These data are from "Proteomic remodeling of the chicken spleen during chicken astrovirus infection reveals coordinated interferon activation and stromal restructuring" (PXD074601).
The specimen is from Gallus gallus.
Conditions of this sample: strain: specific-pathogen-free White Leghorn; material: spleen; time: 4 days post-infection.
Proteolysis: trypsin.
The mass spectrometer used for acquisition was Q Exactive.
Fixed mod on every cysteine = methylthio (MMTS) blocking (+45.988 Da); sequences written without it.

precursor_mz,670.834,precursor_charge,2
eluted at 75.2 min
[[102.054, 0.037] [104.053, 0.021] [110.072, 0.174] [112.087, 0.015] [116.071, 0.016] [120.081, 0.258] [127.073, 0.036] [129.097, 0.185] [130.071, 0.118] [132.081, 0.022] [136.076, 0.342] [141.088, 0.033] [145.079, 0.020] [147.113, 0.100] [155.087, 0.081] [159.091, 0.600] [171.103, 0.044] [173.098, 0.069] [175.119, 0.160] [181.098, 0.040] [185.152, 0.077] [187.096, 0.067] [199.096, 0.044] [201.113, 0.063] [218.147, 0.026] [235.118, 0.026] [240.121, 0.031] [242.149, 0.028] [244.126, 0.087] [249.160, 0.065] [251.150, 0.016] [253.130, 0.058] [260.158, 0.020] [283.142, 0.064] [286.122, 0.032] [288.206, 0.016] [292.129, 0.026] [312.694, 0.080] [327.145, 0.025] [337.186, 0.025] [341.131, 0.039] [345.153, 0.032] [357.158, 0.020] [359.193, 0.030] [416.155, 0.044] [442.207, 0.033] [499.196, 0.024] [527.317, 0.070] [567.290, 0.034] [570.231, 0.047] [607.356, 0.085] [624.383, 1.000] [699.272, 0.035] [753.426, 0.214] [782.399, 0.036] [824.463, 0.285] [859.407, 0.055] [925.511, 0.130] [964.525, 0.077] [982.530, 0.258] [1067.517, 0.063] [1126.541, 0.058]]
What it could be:
* GDWGTAEPPAALR, 99%
Calculated mass: 1339.6521 Da
Share of listed intensity explained: 54%
Bond coverage: 7 of 12
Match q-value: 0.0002
Measured neutral mass: 1339.653 Da
Assigned peaks: 102.054: Imm-E, 112.087: Imm-R-NH3, 159.091: Imm-W, 175.119: y1, 288.206: y2, 312.694: y6++, 327.145: internal WGT-H2O, 337.186: internal PPAA, 345.153: internal WGT, 416.155: b4, 499.196: b5-H2O, 570.231: b6-H2O, 607.356: y6-NH3, 624.383: y6, 699.272: b7-H2O, 753.426: y7, 824.463: y8, 925.511: y9, 964.525: y10-H2O, 982.530: y10